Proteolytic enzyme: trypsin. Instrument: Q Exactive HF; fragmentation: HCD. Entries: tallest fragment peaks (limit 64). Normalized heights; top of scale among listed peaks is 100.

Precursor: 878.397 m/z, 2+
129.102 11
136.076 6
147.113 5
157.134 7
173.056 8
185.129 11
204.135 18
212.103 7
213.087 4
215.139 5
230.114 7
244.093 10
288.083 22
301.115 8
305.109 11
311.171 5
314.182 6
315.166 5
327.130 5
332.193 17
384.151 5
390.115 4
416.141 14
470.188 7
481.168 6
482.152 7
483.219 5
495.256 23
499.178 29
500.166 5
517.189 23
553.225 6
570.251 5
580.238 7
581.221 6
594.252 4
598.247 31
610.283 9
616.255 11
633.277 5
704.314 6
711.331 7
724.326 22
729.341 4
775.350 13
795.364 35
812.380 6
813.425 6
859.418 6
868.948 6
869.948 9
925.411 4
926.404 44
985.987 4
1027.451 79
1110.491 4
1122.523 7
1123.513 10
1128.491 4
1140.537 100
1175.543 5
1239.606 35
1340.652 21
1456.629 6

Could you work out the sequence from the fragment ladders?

The neutral mass is 1754.779 Da for the 2+ precursor at m/z 878.397.

Start at 19.018 (water plus a proton) and follow the y series from the C-terminus:
y1 147.113: +128.095 = K
y2 204.135: +57.022 = G
y3 332.193: +128.058 = Q
y4 495.256: +163.063 = Y
y5 610.283: +115.027 = D
y6 724.326: +114.043 = N
y7 795.364: +71.038 = A
y8 926.404: +131.040 = M
y9 1027.451: +101.047 = T
y10 1140.537: +113.086 = L/I
y11 1239.606: +99.069 = V
y12 1340.652: +101.046 = T
Final y -> MH+: 415.13 = residues not identified by this step

Starting from a proton (1.007), the b series reads from the N-terminus:
b2 173.056: +172.049 = tentatively D + G, order unknown
b3 288.083: +115.027 = D
b4 416.141: +128.058 = Q
b5 517.189: +101.048 = T
b6 616.255: +99.066 = V
b7 729.341: +113.086 = L/I

Together the steps give [172.049]DQTVLTMANDYQGK, with each open stretch written as its mass. L is written for L/I.

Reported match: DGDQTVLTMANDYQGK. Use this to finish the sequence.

The gap of 172.049 is DG, calculated 172.048.
Peptide mass: 1754.778 Da (calculated).

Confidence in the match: high
Ions assigned: 147.113 [y1], 204.135 [y2], 332.193 [y3], 495.256 [y4], 610.283 [y5], 724.326 [y6], 795.364 [y7], 926.404 [y8], 1027.451 [y9], 1140.537 [y10], 1239.606 [y11], 1340.652 [y12], 173.056 [b2], 288.083 [b3], 416.141 [b4], 517.189 [b5], 616.255 [b6], 729.341 [b7], 129.102 [y1-H2O], 314.182 [y3-H2O], 315.166 [y3-NH3], 1122.523 [y10-H2O], 1123.513 [y10-NH3], 499.178 [b5-H2O], 500.166 [b5-NH3], 598.247 [b6-H2O], 711.331 [b7-H2O], 812.380 [b8-H2O], 1128.491 [b11-H2O], 212.103 [internal-QT-H2O], 215.139 [internal-LT], 230.114 [internal-QT], 244.093 [internal-DQ], 301.115 [internal-GDQ], 136.076 [immonium Y]